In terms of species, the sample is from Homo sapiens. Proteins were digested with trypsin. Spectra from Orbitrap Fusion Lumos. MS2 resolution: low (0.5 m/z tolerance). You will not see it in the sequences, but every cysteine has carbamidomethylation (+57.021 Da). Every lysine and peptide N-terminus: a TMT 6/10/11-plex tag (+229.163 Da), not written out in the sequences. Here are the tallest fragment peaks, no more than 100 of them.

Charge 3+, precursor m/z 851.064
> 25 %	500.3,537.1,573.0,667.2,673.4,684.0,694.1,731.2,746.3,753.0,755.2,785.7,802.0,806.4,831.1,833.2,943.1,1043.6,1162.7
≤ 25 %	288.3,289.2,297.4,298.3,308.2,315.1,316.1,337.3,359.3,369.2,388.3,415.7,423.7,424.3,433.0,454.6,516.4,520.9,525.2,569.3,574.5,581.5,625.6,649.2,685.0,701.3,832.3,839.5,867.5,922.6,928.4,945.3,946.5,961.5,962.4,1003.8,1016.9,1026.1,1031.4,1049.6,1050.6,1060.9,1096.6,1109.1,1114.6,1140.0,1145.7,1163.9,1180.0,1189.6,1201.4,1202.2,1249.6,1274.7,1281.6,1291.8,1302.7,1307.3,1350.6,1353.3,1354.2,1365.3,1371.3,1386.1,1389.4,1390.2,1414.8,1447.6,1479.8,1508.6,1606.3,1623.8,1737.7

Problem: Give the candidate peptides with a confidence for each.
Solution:
1) SASVVSSDSISTSADNFS[Phospho]PDLR (firm)

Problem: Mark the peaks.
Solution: 288.3 -> y2 | 337.3 -> b5^2 | 388.3 -> b2 | 415.7 -> y7-H3PO4^2 | 424.3 -> b7^2 | 500.3 -> y4 | 569.3 -> y5-H3PO4 | 574.5 -> b4 | 625.6 -> b11^2 | 667.2 -> y5 | 673.4 -> b5 | 755.2 -> b14^2 | 928.4 -> y7 | 943.1 -> b17^2 | 945.3 -> y8-H3PO4 | 946.5 -> y8-H3PO4+i | 962.4 -> b8 | 1026.1 -> b19-H3PO4^2 | 1043.6 -> y8 | 1049.6 -> b9 | 1050.6 -> b9+i | 1096.6 -> y9-H2O | 1109.1 -> y21-H2O^2 | 1114.6 -> y9 | 1140.0 -> b21-H3PO4^2 | 1162.7 -> b10 | 1163.9 -> b10+i | 1201.4 -> y10 | 1249.6 -> b11 | 1350.6 -> b12 | 1623.8 -> b15 | 1737.7 -> b16

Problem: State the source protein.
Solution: Phosphatidylinositol-3,5-bisphosphate 3-phosphatase MTMR2 (MTMR2, Q13614), residues 41 to 62.